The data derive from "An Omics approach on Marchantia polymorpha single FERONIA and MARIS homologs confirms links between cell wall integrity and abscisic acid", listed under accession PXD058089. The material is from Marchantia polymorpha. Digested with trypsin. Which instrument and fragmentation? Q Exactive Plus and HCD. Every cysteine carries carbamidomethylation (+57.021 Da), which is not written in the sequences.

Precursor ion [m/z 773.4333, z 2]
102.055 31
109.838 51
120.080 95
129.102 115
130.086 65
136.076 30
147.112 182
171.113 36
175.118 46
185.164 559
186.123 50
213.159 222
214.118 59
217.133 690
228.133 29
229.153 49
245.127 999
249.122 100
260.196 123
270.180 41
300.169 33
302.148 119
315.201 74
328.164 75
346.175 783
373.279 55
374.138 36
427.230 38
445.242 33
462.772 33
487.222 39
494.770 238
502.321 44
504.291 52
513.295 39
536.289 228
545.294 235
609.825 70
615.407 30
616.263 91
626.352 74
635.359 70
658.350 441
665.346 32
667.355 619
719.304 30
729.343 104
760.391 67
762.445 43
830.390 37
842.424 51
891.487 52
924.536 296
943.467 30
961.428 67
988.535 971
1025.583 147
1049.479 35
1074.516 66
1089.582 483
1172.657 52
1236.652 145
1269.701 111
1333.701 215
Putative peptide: VIPFTPEM(+15.99)IEILK, probability 99%
Modifications: oxidation on M8
Calculated mass: 1544.8524 Da
Mass error: -0.2 ppm
Cleavages seen: 11 of 12
Protein: Uncharacterized protein (AXG93_2587s1150, A0A176WQK5)
Position in protein: 254-266
Species: Marchantia polymorpha
Neutral mass: 1544.852 Da
Peak identities:
* 102.055 = immonium E
* 120.080 = immonium F
* 129.102 = y1-H2O
* 130.086 = y1-NH3
* 147.112 = y1
* 185.164 = a2
* 213.159 = b2
* 217.133 = PF-CO internal
* 245.127 = PF internal
* 249.122 = FT internal
* 260.196 = y2
* 328.164 = PFT-H2O internal
* 346.175 = PFT internal
* 373.279 = y3
* 374.138 = PEM(+15.99) internal
* 462.772 = y8-CH4SO(2+)
* 487.222 = PEM(+15.99)I internal
* 494.770 = y8(2+)
* 502.321 = y4
* 513.295 = y9-CH4SO(2+)
* 536.289 = y9-H2O(2+)
* 545.294 = y9(2+)
* 609.825 = y10-H2O(2+)
* 615.407 = y5
* 616.263 = PEM(+15.99)IE internal
* 635.359 = y11-CH4SO(2+)
* 658.350 = y11-H2O(2+)
* 667.355 = y11(2+)
* 719.304 = PFTPEM(+15.99) internal
* 729.343 = PEM(+15.99)IEI internal
* 762.445 = y6
* 891.487 = y7
* 924.536 = y8-CH4SO
* 988.535 = y8
* 1025.583 = y9-CH4SO
* 1089.582 = y9
* 1172.657 = y10-CH4SO
* 1236.652 = y10
* 1269.701 = y11-CH4SO
* 1333.701 = y11